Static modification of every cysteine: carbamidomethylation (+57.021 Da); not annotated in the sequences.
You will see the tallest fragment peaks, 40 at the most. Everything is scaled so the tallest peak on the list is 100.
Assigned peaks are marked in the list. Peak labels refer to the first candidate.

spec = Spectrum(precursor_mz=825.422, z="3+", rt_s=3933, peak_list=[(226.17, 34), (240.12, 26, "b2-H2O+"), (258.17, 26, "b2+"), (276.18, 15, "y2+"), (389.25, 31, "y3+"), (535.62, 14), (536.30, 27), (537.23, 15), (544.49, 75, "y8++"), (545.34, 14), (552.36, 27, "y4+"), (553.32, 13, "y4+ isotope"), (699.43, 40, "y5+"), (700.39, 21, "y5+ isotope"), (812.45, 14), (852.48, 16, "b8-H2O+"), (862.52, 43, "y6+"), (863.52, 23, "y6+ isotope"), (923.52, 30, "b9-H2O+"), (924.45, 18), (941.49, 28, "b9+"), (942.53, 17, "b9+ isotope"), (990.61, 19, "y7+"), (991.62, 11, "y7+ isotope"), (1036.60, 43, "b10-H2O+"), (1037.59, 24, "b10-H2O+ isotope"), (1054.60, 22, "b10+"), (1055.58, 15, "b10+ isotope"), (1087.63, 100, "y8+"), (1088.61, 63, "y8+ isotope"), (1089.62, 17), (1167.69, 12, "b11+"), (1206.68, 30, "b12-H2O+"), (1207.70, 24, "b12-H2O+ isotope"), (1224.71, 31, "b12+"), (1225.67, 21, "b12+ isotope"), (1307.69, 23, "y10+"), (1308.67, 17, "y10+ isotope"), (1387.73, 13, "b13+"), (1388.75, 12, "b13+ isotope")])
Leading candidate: EQFGGLHTALLGYPQYFYIEK - 99%
Matched intensity: 86%
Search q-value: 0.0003
Protein: Uncharacterized protein (Tb04.1H19.1160, Q584C9)
Taxon: Trypanosoma brucei
Residues the ladder does not order: E1-Q2, F3-A9, E20-K21

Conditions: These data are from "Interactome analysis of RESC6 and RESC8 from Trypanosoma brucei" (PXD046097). The specimen is from Trypanosoma brucei. Sample conditions: strain: procyclic form 29-13; material: mitochondrial extract; extract: streptavidin pulldown of biotinylated proteins; genotype: RESC6-TurboID, RESC14 RNAi. Peptides were generated by digestion with trypsin. These are HCD spectra acquired on Orbitrap Fusion Lumos. Fragment m/z values are accurate only to about 0.5.